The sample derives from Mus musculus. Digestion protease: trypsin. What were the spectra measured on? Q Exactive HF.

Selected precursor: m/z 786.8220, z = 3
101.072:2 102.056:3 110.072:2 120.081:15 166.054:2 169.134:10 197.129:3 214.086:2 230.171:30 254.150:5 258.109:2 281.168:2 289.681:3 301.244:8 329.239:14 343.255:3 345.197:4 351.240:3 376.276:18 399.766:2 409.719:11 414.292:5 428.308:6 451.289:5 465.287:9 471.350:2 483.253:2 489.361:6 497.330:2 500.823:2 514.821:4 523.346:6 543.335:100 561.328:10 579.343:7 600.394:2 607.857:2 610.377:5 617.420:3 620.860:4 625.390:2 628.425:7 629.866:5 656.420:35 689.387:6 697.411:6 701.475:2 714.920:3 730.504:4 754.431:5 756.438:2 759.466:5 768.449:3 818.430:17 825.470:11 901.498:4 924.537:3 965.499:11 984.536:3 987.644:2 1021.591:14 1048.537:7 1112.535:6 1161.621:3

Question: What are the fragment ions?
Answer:
101.07,immonium Q
102.06,immonium E
230.17,tag ion
351.24,b2++
376.28,y1+
399.77,b3++
465.29,b4++
471.35,y2-H2O+
489.36,y2+
514.82,b5++
579.34,b6++
600.39,y3-NH3+
617.42,y3+
620.86,b7-H2O++
629.87,b7++
701.48,b2+
714.92,b9++
730.50,y4+
756.44,b10-H2O++
987.64,y7+

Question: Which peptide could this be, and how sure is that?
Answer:
1. [+229.1629]-K[+229.1629]NPMVETLGTVLQLK[+229.1629] (confidence 99%)
Further peaks fit a co-eluting peptide: [+229.1629]-LAM[+15.9949]QEFM[+15.9949]ILPVGASSFK[+229.1629]/3 at m/z 787.10, with b2+ 414.29, y2+ 523.35, b3+ 561.33, y3+ 610.38, b4+ 689.39, y4+ 697.41, y5+ 768.45, b5+ 818.43, y6+ 825.47, y7+ 924.54, b6+ 965.50, y8+ 1021.59, b7+ 1112.54